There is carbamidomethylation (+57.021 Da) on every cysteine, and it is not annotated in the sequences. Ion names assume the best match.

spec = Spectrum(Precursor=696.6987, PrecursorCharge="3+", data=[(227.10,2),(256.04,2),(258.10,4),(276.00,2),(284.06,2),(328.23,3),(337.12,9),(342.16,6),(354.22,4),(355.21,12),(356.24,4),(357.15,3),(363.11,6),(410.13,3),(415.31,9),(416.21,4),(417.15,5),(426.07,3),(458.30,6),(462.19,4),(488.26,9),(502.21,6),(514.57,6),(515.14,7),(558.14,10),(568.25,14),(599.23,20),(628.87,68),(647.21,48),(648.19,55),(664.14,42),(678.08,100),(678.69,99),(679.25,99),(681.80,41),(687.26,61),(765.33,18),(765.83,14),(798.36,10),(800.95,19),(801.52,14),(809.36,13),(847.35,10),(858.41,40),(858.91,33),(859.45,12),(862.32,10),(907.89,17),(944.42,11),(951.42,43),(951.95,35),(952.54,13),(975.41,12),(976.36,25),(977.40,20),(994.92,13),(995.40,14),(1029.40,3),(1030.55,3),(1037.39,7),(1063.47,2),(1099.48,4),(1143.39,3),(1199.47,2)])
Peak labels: 276.00 -> y2 +EK; 558.14 -> y10(2+); 765.33 -> y14(2+); 858.41 -> y16(2+) +DA; 907.89 -> y17(2+) +V; 951.42 -> y18(2+) +S; 995.40 -> y19(2+) +S; 337.12 -> b7(2+); 258.10 -> y2-H2O; 256.04 -> b3-H2O; 355.21 -> b4-H2O; 488.26 -> y4 or b5; 664.14 -> b13(2+) or y19(3+); 800.95 -> y15(2+) or b16(2+); 356.24 -> b4-H2O iso1
Proposed peptides:
1. VSSVDANGNEIKIGDTIVEK - 0.99
Modifications: none
Calculated mass: 2087.0746 Da
Backbone bonds with an ion: 8 of 19
From protein: Transcription elongation factor SPT5 (SPT5, P27692)
Location: 695-714
Observed mass: 2087.074 Da
Order not fixed by the main ion series: D5-A6, G8-E10, I11-V18, E19-K20

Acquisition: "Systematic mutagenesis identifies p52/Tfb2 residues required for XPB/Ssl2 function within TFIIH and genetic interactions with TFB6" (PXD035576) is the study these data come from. Sample: Saccharomyces cerevisiae. Sample details: material: Rad3-protein A immunoprecipitate (TFIIH) from whole-cell extract; medium: CSM minus leucine; extract: IgG pull-down, TEV elution, trypsin digest. For digestion, trypsin was used. Analysis was carried out on Orbitrap Eclipse. Fragment tolerance: 0.5 m/z.